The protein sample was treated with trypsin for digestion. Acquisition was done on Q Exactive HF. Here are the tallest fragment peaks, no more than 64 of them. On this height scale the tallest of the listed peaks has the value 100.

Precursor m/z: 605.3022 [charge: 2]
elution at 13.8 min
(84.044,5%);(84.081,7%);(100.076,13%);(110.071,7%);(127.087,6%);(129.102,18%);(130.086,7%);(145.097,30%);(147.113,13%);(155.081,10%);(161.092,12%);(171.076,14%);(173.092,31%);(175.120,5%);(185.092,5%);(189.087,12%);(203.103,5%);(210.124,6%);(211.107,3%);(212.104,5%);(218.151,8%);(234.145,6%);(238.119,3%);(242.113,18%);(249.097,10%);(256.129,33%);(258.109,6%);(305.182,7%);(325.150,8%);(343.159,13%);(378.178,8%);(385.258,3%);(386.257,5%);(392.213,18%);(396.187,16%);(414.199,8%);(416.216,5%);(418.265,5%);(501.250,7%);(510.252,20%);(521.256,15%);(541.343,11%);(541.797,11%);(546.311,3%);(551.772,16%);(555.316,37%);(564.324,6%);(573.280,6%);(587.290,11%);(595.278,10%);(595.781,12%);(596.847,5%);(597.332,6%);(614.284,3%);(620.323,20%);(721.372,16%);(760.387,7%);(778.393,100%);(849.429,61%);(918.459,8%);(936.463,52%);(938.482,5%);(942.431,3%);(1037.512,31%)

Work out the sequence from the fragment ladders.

A neutral mass of 1208.590 Da follows from the precursor at m/z 605.3022 with charge 2+.

y ladder (C-terminus first), start = water + proton (19.018):
y1 147.113: +128.095 = K
y2 218.151: +71.038 = A
y3 305.182: +87.031 = S
y4 392.213: +87.031 = S
y5 521.256: +129.043 = E
y6 620.323: +99.067 = V
y7 721.372: +101.049 = T
y8 778.393: +57.021 = G
y9 849.429: +71.036 = A
y10 936.463: +87.034 = S
y11 1037.512: +101.049 = T
From the end of the y ladder to the whole peptide (MH+): 172.09 = maybe A + T; order not shown

Reading, N- to C-terminus: [172.09]TSAGTVESSAK (unresolved stretches are given as masses).

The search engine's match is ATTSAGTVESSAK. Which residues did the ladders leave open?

172.09 = AT (calculated 172.085)
Its calculated mass is 1208.588 Da, and the precursor gives 1208.590.

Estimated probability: 0.99
Matched peaks: y1 147.113; y2 218.151; y3 305.182; y4 392.213; y5 521.256; y6 620.323; y7 721.372; y8 778.393; y9 849.429; y10 936.463; y11 1037.512; b2 173.092; y1-H2O 129.102; y1-NH3 130.086; y8-H2O 760.387; y9-H2O++ 416.216; y10-H2O 918.459; y11-H2O++ 510.252; b2-H2O 155.081; b3-H2O 256.129; b4-H2O 343.159; b5-H2O 414.199; a2 145.097; int. TS-CO 161.092; int. TS-H2O 171.076; int. TT-H2O 185.092; int. TS 189.087; int. TT 203.103; immonium E-H2O 84.044; immonium K-NH3 84.081